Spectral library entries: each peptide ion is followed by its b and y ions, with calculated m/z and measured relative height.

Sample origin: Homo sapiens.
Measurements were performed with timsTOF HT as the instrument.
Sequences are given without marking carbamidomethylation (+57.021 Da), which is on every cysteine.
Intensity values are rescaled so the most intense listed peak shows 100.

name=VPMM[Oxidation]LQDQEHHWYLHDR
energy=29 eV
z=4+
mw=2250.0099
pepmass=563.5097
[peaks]
352.180   70 y5^2
427.205   57 y3
445.219   62 y6^2
540.289   86 y4
582.278   75 y8^2
613.271   62 b10^2
646.800   71 y9^2
703.352   100 y5
710.829   62 y10^2
768.342   67 y11^2
888.914   43 y13^2
889.432   53 y6
1026.490   29 y7
1027.952   47 y15^2
1292.592   32 y9
END

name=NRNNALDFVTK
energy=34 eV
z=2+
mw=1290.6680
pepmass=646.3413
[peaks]
248.160   81 y2
347.229   15 y3
494.297   28 y4
499.237   21 b4
570.274   13 b5
609.324   20 y5
683.358   21 b6
722.408   14 y6
793.445   10 y7
798.385   100 b7
907.488   20 y8
945.454   41 b8
1021.531   12 y9
1044.522   15 b9
1145.570   10 b10
END

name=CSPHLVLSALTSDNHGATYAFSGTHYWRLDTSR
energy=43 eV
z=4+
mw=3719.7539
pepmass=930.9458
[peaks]
363.199   22 y3
694.334   17 b6
807.418   29 b7
816.894   20 b15^2
845.404   54 b16^2
880.923   36 b17^2
931.447   100 b18^2
1016.487   38 y17^2
1044.998   24 y18^2
1113.527   49 y19^2
1228.062   21 y21^2
1271.578   16 y22^2
END

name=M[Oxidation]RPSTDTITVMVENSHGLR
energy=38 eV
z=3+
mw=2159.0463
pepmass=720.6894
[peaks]
304.144   15 b2
342.183   41 y6^2
345.224   23 y3
352.655   25 b6^2
403.179   26 b7^2
406.704   20 y7^2
456.238   71 y8^2
459.721   23 b8^2
482.283   20 y4
510.245   100 b9^2
521.759   28 y9^2
559.779   40 b10^2
569.315   24 y5
571.293   12 y10^2
589.276   34 b5
621.817   18 y11^2
625.299   36 b11^2
674.834   50 b12^2
678.359   21 y12^2
683.358   30 y6
704.303   65 b6
796.376   20 b14^2
805.351   67 b7
812.401   53 y7
911.469   46 y8
918.435   48 b8
928.962   38 y17^2
993.475   29 b18^2
1019.483   26 b9
1042.510   55 y9
1118.551   25 b10
1141.578   24 y10
1242.626   26 y11
1249.592   13 b11
END

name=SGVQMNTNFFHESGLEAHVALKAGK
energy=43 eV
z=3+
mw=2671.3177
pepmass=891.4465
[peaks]
403.266   66 y4
516.350   78 y5
597.354   90 y12^2
617.271   53 b6
823.515   31 y8
1028.534   91 y19^2
1085.556   66 y20^2
1151.076   49 y21^2
1215.105   100 y22^2
END

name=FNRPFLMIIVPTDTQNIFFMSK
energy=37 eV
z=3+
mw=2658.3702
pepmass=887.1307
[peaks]
453.736   50 b7^2
510.278   41 b8^2
566.820   52 b9^2
659.322   31 y5
714.845   100 y12^2
772.406   26 y6
886.449   29 y7
906.465   22 b7
1019.549   24 b8
1132.634   20 b9
1231.702   25 b10
1428.683   23 y12
END

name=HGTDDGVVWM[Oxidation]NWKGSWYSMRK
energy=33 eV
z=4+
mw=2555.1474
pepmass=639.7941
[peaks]
411.162   81 b4
434.254   28 y3
521.286   55 y4
583.211   100 b6
682.279   51 b7
684.350   59 y5
721.854   46 y11^2
781.348   33 b8
843.870   73 b15^2
870.429   60 y6
888.411   49 y13^2
937.945   48 y14^2
967.427   46 b9
1014.483   26 y8
1015.990   49 y16^2
1142.578   52 y9
1228.505   42 b11
END

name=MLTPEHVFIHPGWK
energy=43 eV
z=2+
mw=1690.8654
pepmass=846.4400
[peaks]
245.132   14 b2
333.192   26 y2
346.180   19 b3
390.214   11 y3
487.266   100 y4
572.275   12 b5
624.325   18 y5
709.334   13 b6
737.409   10 y6
808.402   46 b7
884.478   10 y7
955.471   10 b8
983.546   8 y8
1068.555   14 b9
1120.605   10 y9
1205.614   19 b10
1249.648   15 y10
1346.700   7 y11
1447.748   7 y12
END

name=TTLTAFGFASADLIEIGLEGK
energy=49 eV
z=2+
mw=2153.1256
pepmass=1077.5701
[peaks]
316.187   27 b3
417.234   68 b4
446.261   54 y4
488.271   30 b5
503.282   52 y5
616.366   65 y6
635.340   31 b6
745.409   35 y7
839.430   33 b8
858.493   50 y8
910.467   45 b9
971.577   34 y9
997.499   52 b10
1086.604   68 y10
1157.641   31 y11
1244.673   33 y12
1296.647   100 b13
1315.710   56 y13
1519.800   49 y15
1538.774   40 b15
END

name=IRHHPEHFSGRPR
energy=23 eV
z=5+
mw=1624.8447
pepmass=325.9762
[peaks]
272.172   55 y2
360.201   100 y6^2
407.251   46 b3
428.730   40 y7^2
485.294   32 y4
493.252   80 y8^2
544.310   36 b4
719.395   65 y6
770.406   27 b6
END

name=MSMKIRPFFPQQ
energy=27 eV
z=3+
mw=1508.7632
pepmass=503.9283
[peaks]
219.080   36 b2
374.204   80 b6^2
478.215   47 b4
496.264   76 b8^2
569.799   100 b9^2
591.299   28 b5
618.325   71 b10^2
682.354   57 b11^2
747.400   55 b6
991.522   50 b8
1138.590   24 b9
END

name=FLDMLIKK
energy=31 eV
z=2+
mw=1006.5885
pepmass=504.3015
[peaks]
275.208   41 y2
376.187   35 b3
388.292   53 y3
501.376   100 y4
507.227   32 b4
620.311   50 b5
632.416   52 y5
747.443   72 y6
860.527   79 y7
END